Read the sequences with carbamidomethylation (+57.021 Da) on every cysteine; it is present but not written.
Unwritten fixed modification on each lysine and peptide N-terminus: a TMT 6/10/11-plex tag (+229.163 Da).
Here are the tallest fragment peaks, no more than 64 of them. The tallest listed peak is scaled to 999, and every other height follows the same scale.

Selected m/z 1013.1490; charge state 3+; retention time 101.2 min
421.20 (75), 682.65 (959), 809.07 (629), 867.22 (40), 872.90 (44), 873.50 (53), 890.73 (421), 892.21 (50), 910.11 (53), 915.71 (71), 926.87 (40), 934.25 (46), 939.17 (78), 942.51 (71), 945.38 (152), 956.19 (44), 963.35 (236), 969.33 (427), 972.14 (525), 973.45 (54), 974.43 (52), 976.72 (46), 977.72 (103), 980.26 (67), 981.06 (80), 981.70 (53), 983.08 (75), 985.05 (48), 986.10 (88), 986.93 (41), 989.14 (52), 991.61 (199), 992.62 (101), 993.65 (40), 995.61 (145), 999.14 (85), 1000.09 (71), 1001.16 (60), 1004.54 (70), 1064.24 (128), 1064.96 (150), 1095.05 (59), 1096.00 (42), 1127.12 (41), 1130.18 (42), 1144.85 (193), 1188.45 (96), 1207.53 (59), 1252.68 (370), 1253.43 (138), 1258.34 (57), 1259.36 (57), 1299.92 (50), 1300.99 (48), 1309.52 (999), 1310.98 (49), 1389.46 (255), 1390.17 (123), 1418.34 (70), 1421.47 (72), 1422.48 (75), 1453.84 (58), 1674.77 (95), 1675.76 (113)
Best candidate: LNQTTFTATRPGVYYGQCSEICGAN
Match confidence: 0.99
Alternative assignments: none found
Modifications: only the fixed ones
Matched intensity: 60%
Bond coverage: 11 of 24
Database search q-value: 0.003
Source protein: Cytochrome c oxidase subunit 2 (MT-CO2, P00403)
Order not fixed by the main ion series: L1-T9, P11-V13, G16-Q17, G23-N25
Fragment annotation:
421.20 75 y4
682.65 959 b10²⁺
809.07 629 b13²⁺
867.22 40 unassigned
872.90 44 unassigned
873.50 53 unassigned
890.73 421 b14²⁺
892.21 50 unassigned
910.11 53 unassigned
915.71 71 unassigned
926.87 40 unassigned
934.25 46 unassigned
939.17 78 unassigned
942.51 71 unassigned
945.38 152 unassigned
956.19 44 unassigned
963.35 236 unassigned
969.33 427 unassigned
972.14 525 b15²⁺
973.45 54 unassigned
974.43 52 unassigned
976.72 46 unassigned
977.72 103 unassigned
980.26 67 unassigned
981.06 80 unassigned
981.70 53 unassigned
983.08 75 unassigned
985.05 48 unassigned
986.10 88 unassigned
986.93 41 unassigned
989.14 52 unassigned
991.61 199 b16-H2O²⁺
992.62 101 unassigned
993.65 40 unassigned
995.61 145 unassigned
999.14 85 unassigned
1000.09 71 unassigned
1001.16 60 unassigned
1004.54 70 unassigned
1064.24 128 unassigned
1064.96 150 b17²⁺
1095.05 59 unassigned
1096.00 42 unassigned
1127.12 41 unassigned
1130.18 42 unassigned
1144.85 193 b18²⁺
1188.45 96 b19²⁺
1207.53 59 b9
1252.68 370 b20²⁺
1253.43 138 unassigned
1258.34 57 y11
1259.36 57 y11+i
1299.92 50 unassigned
1300.99 48 unassigned
1309.52 999 b21²⁺
1310.98 49 unassigned
1389.46 255 b22²⁺
1390.17 123 unassigned
1418.34 70 unassigned
1421.47 72 y12
1422.48 75 y12+i
1453.84 58 unassigned
1674.77 95 y15
1675.76 113 y15+i

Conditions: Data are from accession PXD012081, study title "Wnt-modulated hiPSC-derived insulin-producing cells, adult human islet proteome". The origin of the sample is Homo sapiens. The sample: run type: fraction series; material: hiPSC-derived pancreatic endocrine cells and adult pancreatic islets (mixed in TMT pool); extract: basic pH reversed-phase peptide fraction. Proteolysis was carried out with trypsin. Instrument: Orbitrap Fusion, CID. The fragment scans are low resolution (about ±0.5 m/z).